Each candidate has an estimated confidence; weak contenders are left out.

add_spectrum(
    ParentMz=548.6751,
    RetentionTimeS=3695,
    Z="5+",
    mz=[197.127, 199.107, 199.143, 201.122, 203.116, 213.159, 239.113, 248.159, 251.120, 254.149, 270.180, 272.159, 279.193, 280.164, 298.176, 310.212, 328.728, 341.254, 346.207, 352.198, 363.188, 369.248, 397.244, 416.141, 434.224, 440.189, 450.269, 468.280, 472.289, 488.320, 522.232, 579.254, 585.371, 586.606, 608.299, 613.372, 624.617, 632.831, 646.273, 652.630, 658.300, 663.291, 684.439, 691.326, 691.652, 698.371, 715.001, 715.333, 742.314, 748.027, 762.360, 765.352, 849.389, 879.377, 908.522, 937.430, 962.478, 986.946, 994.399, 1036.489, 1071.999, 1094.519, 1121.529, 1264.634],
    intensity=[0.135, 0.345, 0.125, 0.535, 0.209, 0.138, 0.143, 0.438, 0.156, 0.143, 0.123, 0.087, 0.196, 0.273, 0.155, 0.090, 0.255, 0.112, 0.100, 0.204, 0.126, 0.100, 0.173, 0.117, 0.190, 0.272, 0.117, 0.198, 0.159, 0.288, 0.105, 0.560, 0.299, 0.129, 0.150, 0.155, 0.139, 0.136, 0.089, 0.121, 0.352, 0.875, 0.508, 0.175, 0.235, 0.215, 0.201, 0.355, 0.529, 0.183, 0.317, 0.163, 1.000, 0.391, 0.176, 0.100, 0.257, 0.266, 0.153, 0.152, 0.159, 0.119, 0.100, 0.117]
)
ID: LSPTVVAVTNLDREHLDHYGSMER
Assignment confidence: confident
Monoisotopic mass: 2738.3446 Da
Precursor neutral mass: 2738.339 Da
Fragment matches:
m/z 579.254: y5
m/z 201.122: b2
m/z 742.314: y6
m/z 879.377: y7
m/z 715.333: y18^3+ isotope
m/z 658.300: y16^3+
m/z 280.164: b3-18
m/z 440.189: y7^2+
m/z 986.946: y16^2+
m/z 715.001: y18^3+
m/z 468.280: PTVVA internal
m/z 748.027: y19^3+
m/z 691.326: y17^3+
m/z 397.244: PTVV internal
m/z 765.352: y12^2+
m/z 1071.999: y18^2+
m/z 298.176: b3
m/z 994.399: y8
m/z 1036.489: y17^2+
m/z 254.149: AVT-18 internal
m/z 624.617: y15^3+
m/z 586.606: y14^3+
m/z 270.180: a3
m/z 522.232: y4
m/z 369.248: VVAV internal
m/z 1121.529: y19^2+
m/z 272.159: AVT internal
Looks chimeric with: VLKFPVISVNDADTK (3+, m/z 549.31): b2 213.159, y2 248.159, b3 341.254, y3 363.188, y4 434.224, b4 488.320, b5 585.371, y6 663.291, b6 684.439, y7 762.360, y8 849.389, y9 962.478

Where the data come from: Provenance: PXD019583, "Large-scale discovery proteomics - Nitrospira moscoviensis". Sample organism: Nitrospira moscoviensis. The protease used was trypsin. Acquired on Q Exactive.